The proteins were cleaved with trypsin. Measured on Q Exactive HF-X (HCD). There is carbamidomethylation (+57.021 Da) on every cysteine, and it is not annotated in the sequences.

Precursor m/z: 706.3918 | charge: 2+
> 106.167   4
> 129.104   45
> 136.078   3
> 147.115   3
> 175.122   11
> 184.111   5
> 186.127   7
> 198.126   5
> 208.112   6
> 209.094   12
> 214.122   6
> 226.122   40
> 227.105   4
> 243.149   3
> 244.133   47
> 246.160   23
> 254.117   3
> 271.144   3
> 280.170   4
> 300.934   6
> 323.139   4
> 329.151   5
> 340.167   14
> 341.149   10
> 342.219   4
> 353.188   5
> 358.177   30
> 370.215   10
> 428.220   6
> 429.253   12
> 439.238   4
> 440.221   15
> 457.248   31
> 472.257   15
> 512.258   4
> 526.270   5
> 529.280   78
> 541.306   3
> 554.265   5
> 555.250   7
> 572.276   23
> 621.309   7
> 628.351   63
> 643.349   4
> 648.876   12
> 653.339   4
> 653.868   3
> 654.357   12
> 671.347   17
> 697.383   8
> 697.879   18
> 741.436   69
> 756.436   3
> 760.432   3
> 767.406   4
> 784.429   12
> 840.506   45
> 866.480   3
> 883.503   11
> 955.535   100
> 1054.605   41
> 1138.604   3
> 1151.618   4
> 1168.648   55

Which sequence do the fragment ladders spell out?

A neutral mass of 1410.769 Da follows from the precursor at m/z 706.3918 with charge 2+.

y series, read from the C-terminus, starting from water plus a proton (19.018):
y1 175.122: +156.104 = R
y2 246.160: +71.038 = A
y4 472.257: +226.097 = a gap (could be E + P, in either order)
y5 529.280: +57.023 = G
y6 628.351: +99.071 = V
y7 741.436: +113.085 = L/I
y8 840.506: +99.070 = V
y9 955.535: +115.029 = D
y10 1054.605: +99.070 = V
y11 1168.648: +114.043 = N
Gap between the last y ion and the whole peptide (MH+): 243.13 = a gap (could be D + K, or R + S, in either order)

b ions, from the N-terminus, starting at a proton (1.007):
b2 244.133: +243.126 = a gap (could be D + K, or R + S, in either order)
b3 358.177: +114.044 = N
b4 457.248: +99.071 = V
b5 572.276: +115.028 = D
b6 671.347: +99.071 = V
b7 784.429: +113.082 = L/I
b8 883.503: +99.074 = V

From these steps alone: (243.126 Da)NVDVLVG(226.097 Da)AR. L = Leu or Ile.

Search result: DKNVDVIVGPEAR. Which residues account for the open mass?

243.126 Da is DK, whose residues add up to 243.122.
226.097 Da is PE, whose residues add up to 226.095.
The whole peptide comes to 1410.747 Da, against 1410.769 measured.

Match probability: 99%
Peak annotations:
175.12: y1
246.16: y2
472.26: y4
529.28: y5
628.35: y6
741.44: y7
840.51: y8
955.54: y9
1054.61: y10
1168.65: y11
648.88: y12++
244.13: b2
358.18: b3
457.25: b4
572.28: b5
671.35: b6
784.43: b7
883.50: b8
512.26: y5-NH3
1151.62: y11-NH3
226.12: b2-H2O
227.11: b2-NH3
340.17: b3-H2O
341.15: b3-NH3
439.24: b4-H2O
440.22: b4-NH3
554.27: b5-H2O
555.25: b5-NH3
653.34: b6-H2O
767.41: b7-NH3
866.48: b8-NH3
429.25: a4
643.35: a6
756.44: a7
697.38: precursor-H2O++
697.88: precursor-NH3++
186.13: int NV-CO
214.12: int NV
243.15: int KN
329.15: int NVD
342.22: int KNV
428.22: int NVDV